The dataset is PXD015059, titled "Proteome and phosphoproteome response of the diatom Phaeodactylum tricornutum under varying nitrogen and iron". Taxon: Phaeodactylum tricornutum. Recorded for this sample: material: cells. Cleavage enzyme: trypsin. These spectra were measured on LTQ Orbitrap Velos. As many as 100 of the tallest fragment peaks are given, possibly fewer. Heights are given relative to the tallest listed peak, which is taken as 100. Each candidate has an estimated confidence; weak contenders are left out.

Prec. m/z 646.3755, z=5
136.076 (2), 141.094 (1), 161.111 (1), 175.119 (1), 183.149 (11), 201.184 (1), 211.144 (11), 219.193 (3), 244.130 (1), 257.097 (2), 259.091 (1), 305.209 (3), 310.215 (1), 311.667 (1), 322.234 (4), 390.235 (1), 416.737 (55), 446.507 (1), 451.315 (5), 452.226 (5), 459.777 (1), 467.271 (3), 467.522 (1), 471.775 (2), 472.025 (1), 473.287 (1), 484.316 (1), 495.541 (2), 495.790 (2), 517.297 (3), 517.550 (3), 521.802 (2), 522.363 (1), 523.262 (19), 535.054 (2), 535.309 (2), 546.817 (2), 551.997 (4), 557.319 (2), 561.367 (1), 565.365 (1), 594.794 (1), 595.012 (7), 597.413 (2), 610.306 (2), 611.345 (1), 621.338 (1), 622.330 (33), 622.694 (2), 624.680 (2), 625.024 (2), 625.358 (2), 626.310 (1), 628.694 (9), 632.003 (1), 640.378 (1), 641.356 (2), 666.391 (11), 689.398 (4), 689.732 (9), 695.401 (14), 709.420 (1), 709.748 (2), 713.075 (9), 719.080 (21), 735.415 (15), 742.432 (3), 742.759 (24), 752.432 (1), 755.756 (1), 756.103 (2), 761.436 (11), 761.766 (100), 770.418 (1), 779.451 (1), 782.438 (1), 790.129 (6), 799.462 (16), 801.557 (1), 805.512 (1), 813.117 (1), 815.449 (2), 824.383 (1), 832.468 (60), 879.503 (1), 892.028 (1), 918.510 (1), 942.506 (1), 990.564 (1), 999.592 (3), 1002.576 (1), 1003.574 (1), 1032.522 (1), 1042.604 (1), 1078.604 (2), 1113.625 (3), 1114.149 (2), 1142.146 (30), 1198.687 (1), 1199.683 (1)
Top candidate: [iTRAQ8plex]-NRVLGTFEK[iTRAQ8plex]ETLSAAGLPLVANYR
Probability: 99%
PTMs: an iTRAQ 8-plex tag on the N-terminus and an iTRAQ 8-plex tag on K9
Molecular formula: C131[13C]14H239N39[15N]2O41
Theoretical neutral mass: 3226.8288 Da
Matched intensity: 76%
Backbone bonds with an ion: 17 of 23
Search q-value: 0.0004
From protein: Uncharacterized protein (PTTT1_LOCUS10866, A0A8J9X0C9)
Residues the ladder does not order: N1-T6, N22-Y23
Peak assignments:
761.766 → b16³⁺
832.468 → y7
416.737 → y7²⁺
622.330 → y5
1142.146 → b16²⁺
742.759 → b15³⁺
719.080 → b14³⁺
523.262 → y4
799.462 → b17³⁺
735.415 → y6
695.401 → b13³⁺
211.144 → internal-LP
183.149 → internal-LP-CO
666.391 → b12³⁺
628.694 → b11³⁺
595.012 → b10³⁺
452.226 → y3
551.997 → b9³⁺
305.209 → tag ion
1113.625 → b15²⁺
546.817 → b7²⁺
815.449 → y7-NH3
136.076 → immonium Y
175.119 → y1
1002.576 → y9
1003.574 → y9+i
1042.604 → b13²⁺
473.287 → b6²⁺
990.564 → b12-NH3²⁺
611.345 → b8²⁺
1198.687 → b17²⁺
892.028 → b10²⁺
311.667 → y5²⁺
709.420 → internal-FEK[iTRAQ8plex]